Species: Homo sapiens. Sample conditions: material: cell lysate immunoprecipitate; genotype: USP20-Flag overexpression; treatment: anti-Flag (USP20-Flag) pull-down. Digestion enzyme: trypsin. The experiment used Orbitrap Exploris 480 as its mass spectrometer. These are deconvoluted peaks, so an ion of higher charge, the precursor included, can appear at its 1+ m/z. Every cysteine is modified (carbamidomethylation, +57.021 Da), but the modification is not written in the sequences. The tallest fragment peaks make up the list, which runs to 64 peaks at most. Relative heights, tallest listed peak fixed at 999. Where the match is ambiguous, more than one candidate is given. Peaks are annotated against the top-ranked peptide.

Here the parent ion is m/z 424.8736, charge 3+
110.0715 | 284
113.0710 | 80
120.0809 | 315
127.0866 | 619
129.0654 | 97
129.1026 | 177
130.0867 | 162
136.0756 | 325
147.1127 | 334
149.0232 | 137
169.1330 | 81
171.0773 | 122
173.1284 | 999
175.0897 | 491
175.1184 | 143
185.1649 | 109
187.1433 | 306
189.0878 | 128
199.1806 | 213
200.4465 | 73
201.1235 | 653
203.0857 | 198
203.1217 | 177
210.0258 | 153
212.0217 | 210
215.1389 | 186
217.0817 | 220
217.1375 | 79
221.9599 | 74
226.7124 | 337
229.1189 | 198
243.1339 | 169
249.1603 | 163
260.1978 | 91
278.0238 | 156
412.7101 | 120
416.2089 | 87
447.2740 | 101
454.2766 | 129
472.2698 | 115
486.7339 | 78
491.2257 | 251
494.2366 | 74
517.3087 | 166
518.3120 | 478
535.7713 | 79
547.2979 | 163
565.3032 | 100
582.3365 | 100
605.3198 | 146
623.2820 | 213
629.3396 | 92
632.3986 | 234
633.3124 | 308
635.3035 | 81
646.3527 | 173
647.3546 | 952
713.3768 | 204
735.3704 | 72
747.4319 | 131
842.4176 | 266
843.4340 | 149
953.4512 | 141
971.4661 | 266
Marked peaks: 175.0897 = a2, 147.1127 = y1, 110.0715 = imm. H, 842.4176 = y7, 971.4661 = y8, 713.3768 = y6, 203.0857 = b2, 129.1026 = y1-H2O, 130.0867 = y1-NH3, 953.4512 = y8-H2O, 454.2766 = y4, 412.7101 = y7-H2O²⁺, 565.3032 = y5-NH3, 582.3365 = y5, 260.1978 = y2, 535.7713 = y9²⁺
Sequences that fit:
* AMVEEMQGHLK [0.99]
Mods: none; Monoisotopic mass: 1271.6002 Da; Precursor mass error: -1.0 ppm; Backbone bonds with an ion: 8 of 10; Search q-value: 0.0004; Measured neutral mass: 1271.599 Da